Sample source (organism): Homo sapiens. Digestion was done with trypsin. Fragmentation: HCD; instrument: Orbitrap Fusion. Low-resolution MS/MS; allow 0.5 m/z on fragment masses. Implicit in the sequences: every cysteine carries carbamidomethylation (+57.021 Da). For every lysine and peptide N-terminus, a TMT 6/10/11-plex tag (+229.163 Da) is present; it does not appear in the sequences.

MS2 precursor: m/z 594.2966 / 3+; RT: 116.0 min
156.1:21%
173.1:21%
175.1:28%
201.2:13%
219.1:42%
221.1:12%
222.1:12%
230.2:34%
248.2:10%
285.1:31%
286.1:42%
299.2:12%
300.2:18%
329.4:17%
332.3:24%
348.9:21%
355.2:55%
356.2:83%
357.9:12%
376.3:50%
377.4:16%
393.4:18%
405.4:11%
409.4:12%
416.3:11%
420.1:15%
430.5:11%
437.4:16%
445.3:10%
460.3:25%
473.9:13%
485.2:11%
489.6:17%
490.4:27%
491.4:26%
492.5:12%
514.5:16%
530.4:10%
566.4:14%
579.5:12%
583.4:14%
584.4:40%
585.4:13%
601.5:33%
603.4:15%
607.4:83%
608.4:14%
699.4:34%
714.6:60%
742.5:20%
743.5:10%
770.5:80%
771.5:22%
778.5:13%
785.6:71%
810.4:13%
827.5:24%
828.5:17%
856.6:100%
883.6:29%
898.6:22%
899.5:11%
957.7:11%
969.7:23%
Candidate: ETFYLAQDFFDR - confident
Calculated monoisotopic mass: 1779.8671 Da; Precursor mass error: +0.5 ppm; Explained intensity: 32%; Backbone bonds with an ion: 8 of 11
Labelled peaks: 607.4 is b3; 770.5 is b4; 219.1 is y3++; 584.4 is y4; 699.4 is y5; 883.6 is b5; 175.1 is y1; 827.5 is y6; 771.5 is b4 M+1; 898.6 is y7; 742.5 is a4; 828.5 is y6 M+1; 437.4 is y3; 566.4 is y4-H2O; 608.4 is b3 M+1; 585.4 is y4 M+1; 579.5 is a3; 899.5 is y7 M+1